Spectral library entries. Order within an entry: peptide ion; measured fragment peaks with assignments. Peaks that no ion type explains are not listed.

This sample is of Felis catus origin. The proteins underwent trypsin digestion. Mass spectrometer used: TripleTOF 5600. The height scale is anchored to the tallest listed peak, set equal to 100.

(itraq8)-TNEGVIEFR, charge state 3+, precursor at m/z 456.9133
102.056:18 [E immonium];
112.087:4 [R-NH3 immonium];
158.094:36 [y1-NH3];
175.120:63 [y1];
187.073:8 [int(EG)];
215.140:9 [int(IE-CO)];
216.097:7 [int(NE-CO)];
226.084:10 [int(NE-H2O)];
243.135:13 [int(IE)];
244.091:8 [int(NE)];
270.183:4 [int(GVI)];
305.162:33 [y2-NH3];
305.210:58 [whole tag];
322.188:100 [y2];
406.255:16 [b1];
433.216:6 [y3-H2O];
434.203:11 [y3-NH3];
451.229:57 [y3];
492.299:6 [a2];
502.299:5 [b2-H2O];
503.279:8 [b2-NH3];
520.298:58 [b2];
547.277:4 [y4-NH3];
564.313:87 [y4];
632.309:8 [b3-NH3];
649.340:13 [b3];
663.380:20 [y5];
689.338:18 [b4-NH3];
706.365:58 [b4];
720.409:35 [y6];
788.414:4 [b5-NH3];
805.434:6 [b5];
831.434:4 [y7-H2O];
849.431:4 [y7]
Probability correct: 0.99

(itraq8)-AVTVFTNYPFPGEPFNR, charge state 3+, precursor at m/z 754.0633
136.074:39 [Y immonium];
155.082:8 [int(PG)];
175.117:13 [y1];
216.096:3 [int(TN)];
272.134:7 [y2-NH3];
284.123:17 [int(PGE)];
376.250:35 [b1];
447.316:7 [a2];
475.316:26 [b2];
516.264:13 [y4-NH3];
533.278:52 [y4];
548.365:3 [a3];
558.346:36 [b3-H2O];
576.356:34 [b3];
657.415:13 [b4-H2O];
662.320:5 [y5];
675.443:26 [b4];
701.338:6 [y6-H2O];
719.341:18 [y6];
799.377:8 [y7-NH3];
816.404:90 [y7];
822.511:17 [b5];
905.555:12 [b6-H2O];
923.554:3 [b6];
963.481:7 [y8];
1019.591:5 [b7-H2O];
1037.604:15 [b7];
1043.504:6 [y9-NH3];
1060.525:100 [y9];
1200.656:4 [b8];
1223.568:5 [y10]
Probability correct: 0.99

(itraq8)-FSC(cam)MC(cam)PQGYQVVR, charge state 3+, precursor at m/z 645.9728
101.072:10 [Q immonium];
104.053:21 [M immonium];
112.087:13 [R-NH3 immonium];
133.043:56 [C(cam) immonium];
136.076:36 [Y immonium];
158.093:24 [y1-NH3];
175.119:92 [y1];
274.188:15 [y2];
283.140:27 [int(PQG)];
305.210:50 [whole tag];
361.201:12 [y6²⁺];
373.257:14 [y3];
424.287:15 [a1];
452.280:66 [b1];
501.321:11 [y4];
521.306:24 [b2-H2O];
539.309:26 [b2];
664.381:18 [y5];
671.343:27 [a3];
681.330:24 [b3-H2O];
699.339:100 [b3];
721.399:84 [y6];
830.390:15 [b4];
832.427:17 [y7-NH3];
849.451:35 [y7];
929.500:10 [y8-NH3];
946.510:13 [y8];
990.406:10 [b5];
1106.558:15 [y9]
Probability correct: 0.99

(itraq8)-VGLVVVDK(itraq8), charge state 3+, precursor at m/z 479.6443
215.102:3 [int(VD)];
305.212:20 [whole tag];
376.289:7 [a1];
404.279:34 [b1];
451.320:44 [y1];
461.301:85 [b2];
546.391:25 [a3];
566.343:33 [y2];
574.383:100 [b3];
645.458:5 [a4];
665.409:19 [y3];
673.465:32 [b4];
764.471:3 [y4];
772.529:8 [b5]
Probability correct: 0.99